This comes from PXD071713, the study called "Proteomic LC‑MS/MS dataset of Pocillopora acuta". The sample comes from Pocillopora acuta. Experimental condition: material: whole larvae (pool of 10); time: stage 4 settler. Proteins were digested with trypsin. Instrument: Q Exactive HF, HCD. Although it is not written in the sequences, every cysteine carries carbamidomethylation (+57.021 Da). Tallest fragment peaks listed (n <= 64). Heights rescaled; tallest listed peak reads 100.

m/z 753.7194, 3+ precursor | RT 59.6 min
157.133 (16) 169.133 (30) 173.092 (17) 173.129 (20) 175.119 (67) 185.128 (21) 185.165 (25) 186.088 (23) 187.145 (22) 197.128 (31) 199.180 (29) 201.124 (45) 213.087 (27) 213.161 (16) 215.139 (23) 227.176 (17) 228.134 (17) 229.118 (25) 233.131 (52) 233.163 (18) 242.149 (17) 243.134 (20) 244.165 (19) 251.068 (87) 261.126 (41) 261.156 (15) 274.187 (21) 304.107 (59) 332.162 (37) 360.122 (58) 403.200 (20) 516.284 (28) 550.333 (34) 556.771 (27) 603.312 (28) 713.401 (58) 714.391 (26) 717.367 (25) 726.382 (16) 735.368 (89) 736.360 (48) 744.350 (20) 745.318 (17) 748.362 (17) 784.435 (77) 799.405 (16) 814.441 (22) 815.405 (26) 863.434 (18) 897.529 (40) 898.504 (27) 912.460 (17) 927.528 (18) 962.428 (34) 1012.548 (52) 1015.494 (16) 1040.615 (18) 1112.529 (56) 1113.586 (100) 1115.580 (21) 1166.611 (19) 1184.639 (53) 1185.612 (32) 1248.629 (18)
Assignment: M(ox)LAALSPDM(ox)LATDLAYYLVR
How sure: secure
Modifications: oxidation on M1 and oxidation on M9; Error: +1.6 ppm; Cleavages seen: 16 of 19; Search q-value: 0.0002; Precursor neutral mass: 2258.136 Da
Labelled peaks:
175.119: y1
197.128: b2-CH4SO
233.131: a2
261.126: b2
274.187: y2
332.162: b3
360.122: internal PDM(ox)
403.200: b4
516.284: b5
550.333: y4
603.312: b6
713.401: y5
784.435: y6
815.405: b8
863.434: y15-H2O++
897.529: y7
962.428: b9
1012.548: y8
1113.586: y9
1166.611: y10-H2O
1184.639: y10